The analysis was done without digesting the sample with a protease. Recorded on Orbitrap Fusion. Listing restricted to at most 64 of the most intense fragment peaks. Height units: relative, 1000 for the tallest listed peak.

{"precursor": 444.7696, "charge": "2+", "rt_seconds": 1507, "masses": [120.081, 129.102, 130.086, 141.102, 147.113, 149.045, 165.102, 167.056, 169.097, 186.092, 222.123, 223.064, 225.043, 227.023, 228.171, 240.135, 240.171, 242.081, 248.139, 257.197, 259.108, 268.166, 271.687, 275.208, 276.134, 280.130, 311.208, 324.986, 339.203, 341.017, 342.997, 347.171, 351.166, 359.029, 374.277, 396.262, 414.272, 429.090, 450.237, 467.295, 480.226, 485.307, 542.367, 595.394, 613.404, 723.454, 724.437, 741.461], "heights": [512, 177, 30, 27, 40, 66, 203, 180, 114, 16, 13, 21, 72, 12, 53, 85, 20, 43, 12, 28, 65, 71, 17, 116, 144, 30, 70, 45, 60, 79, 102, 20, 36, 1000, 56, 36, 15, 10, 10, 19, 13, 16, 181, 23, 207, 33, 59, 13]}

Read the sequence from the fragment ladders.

With a charge of 2+, the precursor at m/z 444.7696 amounts to 887.525 Da as a neutral molecule.

Here is the y series, read from the C-terminus and starting from water plus a proton (19.018):
y1 147.113: +128.095 = K
y2 275.208: +128.095 = K
y3 374.277: +99.069 = V
y5 542.367: +168.090 = a gap that fits A + P (order open)
y6 613.404: +71.037 = A
y7 741.461: +128.057 = Q
MH+ exceeds the last y ion by 147.07, corresponding to F

Series: b; read from: N-terminus; start: a proton (1.007):
b2 276.134: +275.127 = a gap that fits F + Q, or K + M(+15.99) (order open)
b3 347.171: +71.037 = A

Putting the steps together: FQA[168.090]VKK. This is not a full sequence.

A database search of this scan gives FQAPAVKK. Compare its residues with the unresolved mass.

The gap of 168.090 is PA, calculated 168.090.
Whole peptide: calculated 887.523 Da, measured 887.525.

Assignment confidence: 99%
Interpreted peaks: F immonium = 120.08; y1-H2O = 129.10; y1-NH3 = 130.09; y1 = 147.11; int APA = 240.14; a2 = 248.14; y2-H2O = 257.20; b2-NH3 = 259.11; int PAV = 268.17; y5^2 = 271.69; y2 = 275.21; b2 = 276.13; int APAV = 339.20; b3 = 347.17; y3 = 374.28; int PAVK = 396.26; y5 = 542.37; y6 = 613.40; y7-NH3 = 724.44; y7 = 741.46